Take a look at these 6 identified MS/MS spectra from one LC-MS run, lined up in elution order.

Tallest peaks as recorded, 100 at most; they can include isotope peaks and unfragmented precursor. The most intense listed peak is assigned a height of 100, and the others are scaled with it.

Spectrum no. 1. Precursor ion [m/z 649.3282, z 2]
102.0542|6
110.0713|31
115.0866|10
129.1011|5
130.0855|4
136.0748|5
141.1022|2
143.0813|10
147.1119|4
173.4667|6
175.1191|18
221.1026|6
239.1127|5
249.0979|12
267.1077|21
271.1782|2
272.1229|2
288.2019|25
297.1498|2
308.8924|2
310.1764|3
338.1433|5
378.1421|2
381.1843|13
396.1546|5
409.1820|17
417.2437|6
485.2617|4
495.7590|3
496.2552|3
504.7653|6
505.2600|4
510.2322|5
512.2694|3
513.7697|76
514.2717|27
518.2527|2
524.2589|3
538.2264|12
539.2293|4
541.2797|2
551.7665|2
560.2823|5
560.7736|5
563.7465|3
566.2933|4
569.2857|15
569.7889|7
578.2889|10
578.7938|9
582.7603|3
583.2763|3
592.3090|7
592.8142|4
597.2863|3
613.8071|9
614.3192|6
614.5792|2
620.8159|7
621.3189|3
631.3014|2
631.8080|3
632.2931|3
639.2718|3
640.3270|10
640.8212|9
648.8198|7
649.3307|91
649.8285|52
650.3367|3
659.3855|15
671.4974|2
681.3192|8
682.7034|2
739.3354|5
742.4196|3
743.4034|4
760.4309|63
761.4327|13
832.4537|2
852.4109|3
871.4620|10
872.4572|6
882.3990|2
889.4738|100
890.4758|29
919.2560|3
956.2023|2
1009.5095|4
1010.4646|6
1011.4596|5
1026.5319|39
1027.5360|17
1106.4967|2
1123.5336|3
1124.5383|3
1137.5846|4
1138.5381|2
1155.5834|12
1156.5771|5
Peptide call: AAEHETK(gg)ELR [99%]
Monoisotopic mass: 1296.6422 Da | Share of listed intensity explained: 80% | Bond coverage: 9 of 9 | Source protein: Equilibrative nucleobase transporter 1 (Slc43a3, A2AVZ9) | Residues whose order the peaks leave open: none
Fragment annotation: 102.05 = imm. E, 110.07 = imm. H, 115.09 = a2, 143.08 = b2, 175.12 = y1, 239.11 = internal EH-CO, 249.10 = internal EH-H2O, 267.11 = internal EH, 271.18 = y2-NH3, 272.12 = b3, 288.20 = y2, 338.14 = internal AEH, 409.18 = b4, 417.24 = y3, 504.77 = y7-H2O²⁺, 505.26 = y7-NH3²⁺, 510.23 = a5, 513.77 = y7²⁺, 514.27 = y7²⁺ isotope, 538.23 = b5, 539.23 = b5 isotope, 569.29 = y8-H2O²⁺, 569.79 = y8-H2O²⁺ isotope, 578.29 = y8²⁺, 578.79 = y8²⁺ isotope, 613.81 = y9²⁺, 639.27 = b6, 640.33 = prec-H2O²⁺, 649.33 = prec²⁺, 649.83 = prec²⁺ isotope, 659.39 = y4, 742.42 = y5-H2O, 743.40 = y5-NH3, 760.43 = y5, 761.43 = y5 isotope, 871.46 = y6-H2O, 889.47 = y6, 890.48 = y6 isotope, 1009.51 = y7-NH3, 1010.46 = b8, 1011.46 = b8 isotope, 1026.53 = y7, 1027.54 = y7 isotope, 1106.50 = b9-NH3, 1123.53 = b9, 1124.54 = b9 isotope, 1138.54 = y8-NH3, 1155.58 = y8, 1156.58 = y8 isotope

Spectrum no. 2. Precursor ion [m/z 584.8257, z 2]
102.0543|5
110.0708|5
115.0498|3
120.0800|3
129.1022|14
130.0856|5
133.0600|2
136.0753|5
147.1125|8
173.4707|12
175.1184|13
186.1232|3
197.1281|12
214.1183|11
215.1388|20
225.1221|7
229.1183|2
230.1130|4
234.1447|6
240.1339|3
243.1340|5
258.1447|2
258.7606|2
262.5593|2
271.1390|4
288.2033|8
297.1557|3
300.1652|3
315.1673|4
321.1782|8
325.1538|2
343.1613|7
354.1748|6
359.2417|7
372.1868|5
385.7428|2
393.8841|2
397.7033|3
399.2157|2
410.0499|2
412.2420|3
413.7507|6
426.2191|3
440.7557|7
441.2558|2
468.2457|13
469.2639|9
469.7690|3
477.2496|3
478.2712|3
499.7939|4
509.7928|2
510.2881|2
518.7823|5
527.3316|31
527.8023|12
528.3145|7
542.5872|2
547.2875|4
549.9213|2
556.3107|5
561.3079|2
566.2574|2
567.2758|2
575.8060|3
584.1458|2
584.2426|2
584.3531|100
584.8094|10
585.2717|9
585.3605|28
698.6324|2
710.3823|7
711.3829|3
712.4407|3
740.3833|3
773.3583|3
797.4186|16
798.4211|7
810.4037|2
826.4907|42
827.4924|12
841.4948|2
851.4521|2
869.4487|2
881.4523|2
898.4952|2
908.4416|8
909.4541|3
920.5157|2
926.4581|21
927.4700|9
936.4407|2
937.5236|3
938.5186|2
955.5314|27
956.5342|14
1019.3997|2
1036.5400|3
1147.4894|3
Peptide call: GGVEK(gg)GPAALR [99%]
Monoisotopic mass: 1167.6360 Da | Share of listed intensity explained: 34% | Bond coverage: 8 of 10 | Source protein: Arginase-1 (Arg1, Q61176) | Residues whose order the peaks leave open: K5-G6, P7-A8
Fragment annotation: 102.05 = imm. E, 115.05 = b2, 175.12 = y1, 186.12 = a3, 214.12 = b3, 240.13 = internal PAA, 288.20 = y2, 297.16 = internal GPAA, 315.17 = a4, 325.15 = b4-H2O, 343.16 = b4, 359.24 = y3, 413.75 = y7²⁺, 469.26 = y8-H2O²⁺, 469.77 = y8-H2O²⁺ isotope, 478.27 = y8²⁺, 527.33 = y5, 527.80 = y9²⁺, 556.31 = y10²⁺, 810.40 = b8, 826.49 = y7, 827.49 = y7 isotope, 881.45 = b9, 937.52 = y8-H2O, 938.52 = y8-H2O isotope, 955.53 = y8, 956.53 = y8 isotope

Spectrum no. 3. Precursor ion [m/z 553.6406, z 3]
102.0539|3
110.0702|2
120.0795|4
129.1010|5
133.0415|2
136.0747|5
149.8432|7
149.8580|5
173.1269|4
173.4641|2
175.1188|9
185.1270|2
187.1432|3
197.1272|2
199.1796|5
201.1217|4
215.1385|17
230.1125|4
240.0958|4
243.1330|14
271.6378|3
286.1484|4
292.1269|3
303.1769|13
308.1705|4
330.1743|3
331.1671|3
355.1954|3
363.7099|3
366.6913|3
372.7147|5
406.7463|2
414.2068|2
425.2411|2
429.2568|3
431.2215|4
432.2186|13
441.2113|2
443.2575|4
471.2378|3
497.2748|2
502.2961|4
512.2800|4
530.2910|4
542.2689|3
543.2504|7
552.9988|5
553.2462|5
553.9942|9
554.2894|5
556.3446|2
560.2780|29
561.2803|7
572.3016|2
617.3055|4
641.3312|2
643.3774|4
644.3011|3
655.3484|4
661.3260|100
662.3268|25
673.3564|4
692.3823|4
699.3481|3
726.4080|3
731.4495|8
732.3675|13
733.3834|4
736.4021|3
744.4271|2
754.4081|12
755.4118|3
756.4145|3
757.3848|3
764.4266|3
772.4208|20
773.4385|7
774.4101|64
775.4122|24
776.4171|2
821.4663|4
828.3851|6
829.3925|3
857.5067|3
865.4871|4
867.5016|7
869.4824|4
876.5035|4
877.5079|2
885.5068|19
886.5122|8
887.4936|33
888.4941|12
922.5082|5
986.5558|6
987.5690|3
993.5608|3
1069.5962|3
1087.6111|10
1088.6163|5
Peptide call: IESK(gg)TVIITQEQR [99%]
Monoisotopic mass: 1657.8999 Da | Share of listed intensity explained: 72% | Bond coverage: 10 of 12 | Source protein: Phosphoenolpyruvate carboxykinase, cytosolic [GTP] (Pck1, Q9Z2V4) | Residues whose order the peaks leave open: I1-E2, S3-K4
Fragment annotation: 102.05 = imm. E, 173.13 = internal TV-CO, 175.12 = y1, 201.12 = internal TV, 215.14 = a2, 230.11 = internal TQ, 243.13 = b2, 271.64 = y4-H2O²⁺, 286.15 = y2-NH3, 303.18 = y2, 330.17 = internal SK(gg), 331.17 = y5²⁺, 414.21 = y3-H2O, 431.22 = internal SK(gg)T, 432.22 = y3, 443.26 = b7²⁺, 530.29 = internal SK(gg)TV, 542.27 = y4-H2O, 543.25 = y4-NH3, 556.34 = internal K(gg)TVI, 560.28 = y4, 561.28 = y4 isotope, 572.30 = b4, 644.30 = y5-NH3, 655.35 = b5-H2O, 661.33 = y5, 662.33 = y5 isotope, 673.36 = b5, 744.43 = a6, 754.41 = b6-H2O, 755.41 = b6-H2O isotope, 757.38 = y6-NH3, 772.42 = b6, 774.41 = y6, 775.41 = y6 isotope, 776.42 = y6 2nd isotope, 857.51 = a7, 867.50 = b7-H2O, 869.48 = y7-H2O, 885.51 = b7, 886.51 = b7 isotope, 887.49 = y7, 888.49 = y7 isotope, 986.56 = y8, 1069.60 = y9-H2O, 1087.61 = y9, 1088.62 = y9 isotope

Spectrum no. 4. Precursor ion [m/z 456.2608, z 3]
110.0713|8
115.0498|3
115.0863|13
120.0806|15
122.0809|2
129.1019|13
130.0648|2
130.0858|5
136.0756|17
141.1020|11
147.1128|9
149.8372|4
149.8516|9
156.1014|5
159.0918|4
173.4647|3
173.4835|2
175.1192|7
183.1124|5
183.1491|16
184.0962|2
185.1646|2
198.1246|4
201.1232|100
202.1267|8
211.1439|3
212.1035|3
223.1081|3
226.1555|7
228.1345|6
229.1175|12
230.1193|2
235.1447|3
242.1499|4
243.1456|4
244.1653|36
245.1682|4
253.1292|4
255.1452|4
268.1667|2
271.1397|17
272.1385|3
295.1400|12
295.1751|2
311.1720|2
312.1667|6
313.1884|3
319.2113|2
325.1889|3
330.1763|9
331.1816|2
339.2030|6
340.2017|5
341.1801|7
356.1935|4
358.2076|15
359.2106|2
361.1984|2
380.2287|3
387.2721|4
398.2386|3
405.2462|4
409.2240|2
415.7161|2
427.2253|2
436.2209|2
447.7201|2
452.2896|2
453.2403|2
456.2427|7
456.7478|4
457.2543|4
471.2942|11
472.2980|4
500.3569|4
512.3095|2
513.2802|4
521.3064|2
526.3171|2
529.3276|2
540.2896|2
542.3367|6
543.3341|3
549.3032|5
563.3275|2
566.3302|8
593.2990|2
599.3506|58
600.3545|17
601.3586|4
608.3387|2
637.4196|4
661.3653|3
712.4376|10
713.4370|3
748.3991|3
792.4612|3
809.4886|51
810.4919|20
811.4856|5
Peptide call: DLSK(gg)PIGALNPK [99%]
Monoisotopic mass: 1365.7616 Da | Share of listed intensity explained: 67% | Bond coverage: 10 of 11 | Residues whose order the peaks leave open: D1-L2
Fragment annotation: 129.10 = y1-H2O, 130.09 = y1-NH3, 147.11 = y1, 183.15 = internal PI-CO, 201.12 = a2, 202.13 = a2 isotope, 211.14 = internal PI, 212.10 = internal NP, 226.16 = y2-H2O, 228.13 = internal LN, 229.12 = b2, 230.12 = b2 isotope, 242.15 = internal IGA, 244.17 = y2, 245.17 = y2 isotope, 268.17 = internal PIG, 271.14 = b4-NH3²⁺, 312.17 = internal SK(gg)-H2O, 325.19 = internal LNP, 330.18 = internal SK(gg), 331.18 = internal SK(gg) isotope, 339.20 = internal PIGA, 341.18 = y3-NH3, 356.19 = internal GALN, 358.21 = y3, 359.21 = y3 isotope, 405.25 = y8²⁺, 452.29 = internal PIGAL, 471.29 = y4, 472.30 = y4 isotope, 526.32 = y9²⁺, 542.34 = y5, 566.33 = internal PIGALN, 599.35 = y6, 600.35 = y6 isotope, 601.36 = y6 2nd isotope, 712.44 = y7, 713.44 = y7 isotope, 792.46 = y8-NH3, 809.49 = y8, 810.49 = y8 isotope

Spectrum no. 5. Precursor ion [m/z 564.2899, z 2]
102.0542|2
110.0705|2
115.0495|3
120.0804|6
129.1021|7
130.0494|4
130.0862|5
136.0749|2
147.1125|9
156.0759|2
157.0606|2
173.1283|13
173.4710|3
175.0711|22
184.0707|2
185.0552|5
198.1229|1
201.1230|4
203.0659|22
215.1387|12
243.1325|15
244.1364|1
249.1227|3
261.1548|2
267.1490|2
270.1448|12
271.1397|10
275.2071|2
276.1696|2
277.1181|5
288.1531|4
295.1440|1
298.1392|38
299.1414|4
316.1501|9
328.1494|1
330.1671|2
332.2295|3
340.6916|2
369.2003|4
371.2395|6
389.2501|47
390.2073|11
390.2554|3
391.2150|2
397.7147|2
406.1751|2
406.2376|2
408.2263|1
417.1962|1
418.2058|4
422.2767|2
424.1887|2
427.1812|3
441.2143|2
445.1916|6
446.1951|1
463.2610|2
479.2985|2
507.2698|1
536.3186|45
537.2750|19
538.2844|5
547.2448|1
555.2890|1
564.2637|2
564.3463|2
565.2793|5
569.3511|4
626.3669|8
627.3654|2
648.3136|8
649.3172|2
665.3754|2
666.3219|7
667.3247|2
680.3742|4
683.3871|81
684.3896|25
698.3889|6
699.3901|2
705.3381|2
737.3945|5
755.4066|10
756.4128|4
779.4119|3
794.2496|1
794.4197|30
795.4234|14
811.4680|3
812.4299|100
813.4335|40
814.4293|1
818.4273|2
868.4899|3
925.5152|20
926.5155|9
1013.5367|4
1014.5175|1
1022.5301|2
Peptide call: DSIEFFK(gg)K [99%]
Monoisotopic mass: 1126.5659 Da | Share of listed intensity explained: 76% | Bond coverage: 6 of 7 | Residues whose order the peaks leave open: D1-S2
Fragment annotation: 102.05 = imm. E, 120.08 = imm. F, 129.10 = y1-H2O, 130.09 = y1-NH3, 147.11 = y1, 173.13 = internal SI-CO, 175.07 = a2, 185.06 = b2-H2O, 201.12 = internal SI, 203.07 = b2, 215.14 = internal IE-CO, 243.13 = internal IE, 244.14 = internal IE isotope, 249.12 = internal EF-CO, 267.15 = internal FF-CO, 277.12 = internal EF, 288.15 = a3, 295.14 = internal FF, 298.14 = b3-H2O, 299.14 = b3-H2O isotope, 316.15 = b3, 330.17 = internal SIE, 371.24 = y2-H2O, 389.25 = y2, 390.26 = y2 isotope, 397.71 = y5-H2O²⁺, 406.18 = internal EFF-H2O, 417.20 = a4, 424.19 = internal EFF, 427.18 = b4-H2O, 445.19 = b4, 446.20 = b4 isotope, 463.26 = y6²⁺, 536.32 = y3, 555.29 = prec-H2O²⁺, 665.38 = y4-H2O, 666.32 = internal EFFK(gg), 667.32 = internal EFFK(gg) isotope, 683.39 = y4, 684.39 = y4 isotope, 794.42 = y5-H2O, 795.42 = y5-H2O isotope, 812.43 = y5, 813.43 = y5 isotope, 925.52 = y6, 926.52 = y6 isotope

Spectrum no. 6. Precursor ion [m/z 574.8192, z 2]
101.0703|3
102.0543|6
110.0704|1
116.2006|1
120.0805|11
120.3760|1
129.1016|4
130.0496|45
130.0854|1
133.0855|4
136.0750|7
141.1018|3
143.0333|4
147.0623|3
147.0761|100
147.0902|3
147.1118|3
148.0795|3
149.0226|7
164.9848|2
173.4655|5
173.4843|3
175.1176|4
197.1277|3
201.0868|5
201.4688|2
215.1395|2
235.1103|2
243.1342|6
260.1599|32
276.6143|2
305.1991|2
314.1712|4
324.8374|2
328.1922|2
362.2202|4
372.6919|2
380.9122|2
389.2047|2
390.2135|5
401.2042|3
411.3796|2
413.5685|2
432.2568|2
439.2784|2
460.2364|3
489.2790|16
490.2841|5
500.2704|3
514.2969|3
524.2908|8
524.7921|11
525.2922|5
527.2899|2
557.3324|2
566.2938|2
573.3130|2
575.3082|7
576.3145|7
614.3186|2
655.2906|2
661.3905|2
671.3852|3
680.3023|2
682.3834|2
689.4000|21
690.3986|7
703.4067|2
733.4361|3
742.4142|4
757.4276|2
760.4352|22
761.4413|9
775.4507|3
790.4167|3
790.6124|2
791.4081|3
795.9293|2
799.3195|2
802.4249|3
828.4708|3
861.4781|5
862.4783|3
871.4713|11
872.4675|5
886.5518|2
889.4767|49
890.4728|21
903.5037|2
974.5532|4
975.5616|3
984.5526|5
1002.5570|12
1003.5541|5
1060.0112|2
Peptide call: K(gg)FVSLAELQ [99%]
Monoisotopic mass: 1147.6237 Da | Share of listed intensity explained: 69% | Bond coverage: 6 of 8 | Source protein: Epoxide hydrolase 1 (Ephx1, Q9D379) | Residues whose order the peaks leave open: K1-F2, S4-L5
Fragment annotation: 101.07 = imm. Q, 102.05 = imm. E, 120.08 = imm. F, 130.05 = y1-NH3, 147.08 = y1, 148.08 = y1 isotope, 201.09 = internal AE, 243.13 = y2-NH3, 260.16 = y2, 314.17 = internal LAE, 362.22 = a2, 389.20 = y3, 390.21 = b2, 401.20 = internal SLAE, 460.24 = y4, 489.28 = b3, 490.28 = b3 isotope, 671.39 = b5-H2O, 689.40 = b5, 690.40 = b5 isotope, 742.41 = b6-H2O, 760.44 = b6, 761.44 = b6 isotope, 861.48 = a7, 862.48 = a7 isotope, 871.47 = b7-H2O, 872.47 = b7-H2O isotope, 889.48 = b7, 890.47 = b7 isotope, 984.55 = b8-H2O, 1002.56 = b8, 1003.55 = b8 isotope

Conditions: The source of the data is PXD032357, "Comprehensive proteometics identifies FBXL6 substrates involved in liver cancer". Sample source (organism): Mus musculus. The sample: material: liver tissue; health: tumour-adjacent tissue. The proteins had been digested by trypsin. Peptides were fragmented with HCD and the spectra were recorded on Orbitrap Fusion.